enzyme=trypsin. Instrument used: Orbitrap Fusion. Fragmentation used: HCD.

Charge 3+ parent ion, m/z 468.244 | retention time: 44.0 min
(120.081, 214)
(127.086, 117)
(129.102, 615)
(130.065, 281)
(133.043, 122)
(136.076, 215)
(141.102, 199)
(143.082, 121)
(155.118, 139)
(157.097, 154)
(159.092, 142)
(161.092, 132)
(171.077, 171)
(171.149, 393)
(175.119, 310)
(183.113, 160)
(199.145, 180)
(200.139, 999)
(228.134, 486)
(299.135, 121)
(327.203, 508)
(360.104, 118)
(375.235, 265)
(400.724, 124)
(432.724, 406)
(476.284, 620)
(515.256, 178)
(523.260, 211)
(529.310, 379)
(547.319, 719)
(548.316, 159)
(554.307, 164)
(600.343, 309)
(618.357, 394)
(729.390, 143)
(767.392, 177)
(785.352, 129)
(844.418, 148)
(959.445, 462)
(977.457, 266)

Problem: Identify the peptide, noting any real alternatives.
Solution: NLVVDDEAATSLR (0.99)

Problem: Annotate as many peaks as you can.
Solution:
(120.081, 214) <?>
(127.086, 117) <?>
(129.102, 615) <?>
(130.065, 281) <?>
(133.043, 122) <?>
(136.076, 215) <?>
(141.102, 199) <?>
(143.082, 121) <int(AA)>
(155.118, 139) <?>
(157.097, 154) <?>
(159.092, 142) <?>
(161.092, 132) <?>
(171.077, 171) <?>
(171.149, 393) <int(VV-28)>
(175.119, 310) <y1>
(183.113, 160) <?>
(199.145, 180) <int(VV)>
(200.139, 999) <a2>
(228.134, 486) <b2>
(299.135, 121) <?>
(327.203, 508) <b3>
(360.104, 118) <int(DDE)>
(375.235, 265) <y3>
(400.724, 124) <?>
(432.724, 406) <?>
(476.284, 620) <y4>
(515.256, 178) <?>
(523.260, 211) <?>
(529.310, 379) <y5-18>
(547.319, 719) <y5>
(548.316, 159) <?>
(554.307, 164) <?>
(600.343, 309) <y6-18>
(618.357, 394) <y6>
(729.390, 143) <y7-18>
(767.392, 177) <?>
(785.352, 129) <?>
(844.418, 148) <y8-18>
(959.445, 462) <y9-18>
(977.457, 266) <y9>

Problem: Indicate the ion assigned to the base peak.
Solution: m/z 200.139 is identified as a2, representing the first 2 residues (NL), charge 1+, minus CO.

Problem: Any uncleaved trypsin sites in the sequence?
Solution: Count: 0.